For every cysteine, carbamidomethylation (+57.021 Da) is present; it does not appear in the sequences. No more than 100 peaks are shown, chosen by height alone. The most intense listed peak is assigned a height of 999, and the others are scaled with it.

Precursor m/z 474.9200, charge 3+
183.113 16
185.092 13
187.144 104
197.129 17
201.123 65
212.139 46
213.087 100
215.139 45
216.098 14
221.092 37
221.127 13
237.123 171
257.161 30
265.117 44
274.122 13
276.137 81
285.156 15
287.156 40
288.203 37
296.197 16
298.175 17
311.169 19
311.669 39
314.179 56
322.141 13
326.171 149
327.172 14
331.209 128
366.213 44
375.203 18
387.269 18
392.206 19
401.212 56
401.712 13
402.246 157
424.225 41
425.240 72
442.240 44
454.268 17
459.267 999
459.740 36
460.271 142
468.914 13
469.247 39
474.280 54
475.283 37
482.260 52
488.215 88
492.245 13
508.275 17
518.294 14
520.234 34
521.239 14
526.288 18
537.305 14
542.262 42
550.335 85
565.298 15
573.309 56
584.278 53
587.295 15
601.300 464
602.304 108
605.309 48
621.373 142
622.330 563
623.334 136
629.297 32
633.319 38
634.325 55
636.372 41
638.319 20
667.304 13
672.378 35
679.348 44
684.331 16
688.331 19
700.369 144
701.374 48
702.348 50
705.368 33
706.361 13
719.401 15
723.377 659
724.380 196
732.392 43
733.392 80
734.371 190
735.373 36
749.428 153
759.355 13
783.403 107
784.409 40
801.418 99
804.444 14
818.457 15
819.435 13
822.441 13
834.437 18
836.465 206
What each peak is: 331.209 y3 +GVR; 402.246 y4 +A; 459.267 y5 +G; 622.330 y6 +Y; 311.669 y6 2+; 723.377 y7 +T; 822.441 y8 +V; 276.137 b2 +M(ox)K; 488.215 b4 +PD; 601.300 b5 +I; 700.369 b6 +V; 801.418 b7 +T; 401.212 b7 2+; 257.161 y2-NH3; 314.179 y3-NH3; 442.240 y5-NH3; 605.309 y6-NH3; 705.368 y7-H2O; 565.298 y11-H2O 2+; 212.139 b2-CH4SO; 537.305 b5-CH4SO; 584.278 b5-NH3; 636.372 b6-CH4SO; 783.403 b7-H2O; 392.206 b7-H2O 2+; 573.309 a5; 672.378 a6; 468.914 precursor-H2O 3+; 469.247 precursor-NH3 3+; 183.113 internal-VT-H2O; 185.092 internal-PD-CO; 201.123 internal-VT; 213.087 internal-PD; 221.092 internal-YG; 237.123 internal-TY-CO; 265.117 internal-TY; 285.156 internal-GAGV; 322.141 internal-TYG; 326.171 internal-PDI; 425.240 internal-PDIV; 454.268 internal-KPDI; 526.288 internal-PDIVT; 327.172 internal-PDI iso1; 401.712 b7 2+ iso1; 460.271 y5 iso1; 602.304 b5 iso1; 623.334 y6 iso1; 701.374 b6 iso1; 724.380 y7 iso1; 784.409 b7-H2O iso1
Putative peptide: M(ox)KPDIVTYGAGVR
Match probability: 99%
Modifications: oxidation on M1
Elemental formula: C62H103N17O19S
Mass error: +3.1 ppm
Intensity explained: 73%
Cleavages seen: 8 of 12
Taxon: Homo sapiens
Neutral mass: 1421.738 Da
Residues the ladder does not order: M1-K2, P3-D4, G11-R13

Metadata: The origin of the sample is Homo sapiens. The protease used was trypsin. The fragmentation method was HCD.